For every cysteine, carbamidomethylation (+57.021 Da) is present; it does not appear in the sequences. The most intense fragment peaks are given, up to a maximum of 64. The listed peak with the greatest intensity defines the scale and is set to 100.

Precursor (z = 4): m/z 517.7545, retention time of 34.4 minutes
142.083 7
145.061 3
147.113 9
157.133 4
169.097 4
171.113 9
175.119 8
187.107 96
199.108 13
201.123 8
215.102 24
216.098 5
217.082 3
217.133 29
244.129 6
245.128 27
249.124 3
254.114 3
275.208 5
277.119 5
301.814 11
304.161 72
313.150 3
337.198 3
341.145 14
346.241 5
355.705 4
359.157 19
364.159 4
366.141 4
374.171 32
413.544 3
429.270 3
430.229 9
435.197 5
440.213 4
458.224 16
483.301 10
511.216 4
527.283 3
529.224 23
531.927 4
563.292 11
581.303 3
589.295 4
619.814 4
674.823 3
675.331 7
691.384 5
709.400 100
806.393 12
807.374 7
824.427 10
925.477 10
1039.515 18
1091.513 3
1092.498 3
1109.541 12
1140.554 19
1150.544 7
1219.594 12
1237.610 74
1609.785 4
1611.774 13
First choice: DVSGVPFEPTNTDPEHAKK (prob. 0.99)
Modifications: none
Chemical formula: C90H138N24O32
Error: -1.0 ppm
Intensity explained: 75%
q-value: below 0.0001
Protein match: Inositol hexakisphosphate and diphosphoinositol-pentakisphosphate kinase (SMACR_07378, A0A8S8ZM47)
Measured neutral mass: 2066.989 Da
Order taken from the database: D1-V2, S3-G4, P6-E8, P14-E15
Explained peaks: 147.113 -> y_1+, 275.208 -> y_2+, 346.241 -> y_3+, 483.301 -> y_4+, 709.400 -> y_6+, 824.427 -> y_7+, 925.477 -> y_8+, 1039.515 -> y_9+, 1140.554 -> y_10+, 1237.610 -> y_11+, 215.102 -> b_2+, 359.157 -> b_4+, 458.224 -> b_5+, 691.384 -> y_6-H2O+, 1219.594 -> y_11-H2O+, 674.823 -> y_12-H2O++, 675.331 -> y_12-NH3++, 341.145 -> b_4-H2O+, 440.213 -> b_5-H2O+, 187.107 -> a_2+, 430.229 -> a_5+, 145.061 -> int(SG), 171.113 -> int(PT-CO), 199.108 -> int(PT), 216.098 -> int(TN), 217.082 -> int(TD), 217.133 -> int(PF-CO), 244.129 -> int(VSG), 245.128 -> int(PF), 249.124 -> int(FE-CO), 277.119 -> int(FE), 313.150 -> int(PTN), 337.198 -> int(HAK), 364.159 -> int(PEH), 374.171 -> int(PFE), 435.197 -> int(PEHA), 529.224 -> int(PTNTD), 563.292 -> int(PEHAK)

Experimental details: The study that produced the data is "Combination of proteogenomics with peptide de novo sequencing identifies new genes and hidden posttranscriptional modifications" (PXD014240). The specimen is from Sordaria macrospora. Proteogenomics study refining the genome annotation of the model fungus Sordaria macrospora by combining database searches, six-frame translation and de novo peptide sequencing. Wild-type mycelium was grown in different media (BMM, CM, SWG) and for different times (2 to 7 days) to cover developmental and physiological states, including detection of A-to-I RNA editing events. enzyme=trypsin.